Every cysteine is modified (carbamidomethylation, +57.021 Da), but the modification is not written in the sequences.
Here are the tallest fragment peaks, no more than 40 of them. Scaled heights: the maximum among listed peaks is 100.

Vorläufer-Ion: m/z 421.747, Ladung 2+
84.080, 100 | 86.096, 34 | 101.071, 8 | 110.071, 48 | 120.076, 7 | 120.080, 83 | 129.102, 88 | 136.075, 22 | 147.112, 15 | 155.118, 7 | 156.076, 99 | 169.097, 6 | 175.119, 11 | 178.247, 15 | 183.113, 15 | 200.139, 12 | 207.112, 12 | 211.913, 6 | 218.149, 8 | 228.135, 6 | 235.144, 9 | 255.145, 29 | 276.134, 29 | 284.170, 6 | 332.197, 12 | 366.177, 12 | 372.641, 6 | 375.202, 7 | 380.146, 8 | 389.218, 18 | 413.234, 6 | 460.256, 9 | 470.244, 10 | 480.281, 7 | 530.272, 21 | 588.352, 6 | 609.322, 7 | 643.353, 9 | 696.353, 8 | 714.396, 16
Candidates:
1. KAIFQVH (confidence 98%)
Mods: none
Calculated monoisotopic mass: 841.4810 Da
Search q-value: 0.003
Protein: ATP-dependent zinc metalloprotease FtsH (ftsH, A0A2G9IGA4)
Taxon: Prevotella intermedia
Matched peaks: imm. K-NH3 = 84.080, imm. L/I = 86.096, imm. Q = 101.071, imm. H = 110.071, imm. F = 120.080, y1 = 156.076, b2-NH3 = 183.113, b2 = 200.139, int(QV) = 228.135, y2 = 255.145, int(FQ) = 276.134, int(AIF) = 332.197, y3-NH3 = 366.177, int(FQV) = 375.202, int(IFQ) = 389.218, prec-NH3(2+) = 413.234, int(AIFQ) = 460.256, y4 = 530.272, b5 = 588.352, y5 = 643.353, y6 = 714.396

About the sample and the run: The sample was sourced from Prevotella intermedia ATCC 25611 = DSM 20706. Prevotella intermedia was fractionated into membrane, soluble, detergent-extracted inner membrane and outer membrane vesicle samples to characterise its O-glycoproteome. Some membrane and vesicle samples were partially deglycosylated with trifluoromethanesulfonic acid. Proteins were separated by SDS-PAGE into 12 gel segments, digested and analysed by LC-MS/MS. The sample: strain: ATCC 25611. Protein digestion was performed with trypsin. Which instrument? Orbitrap Fusion Lumos.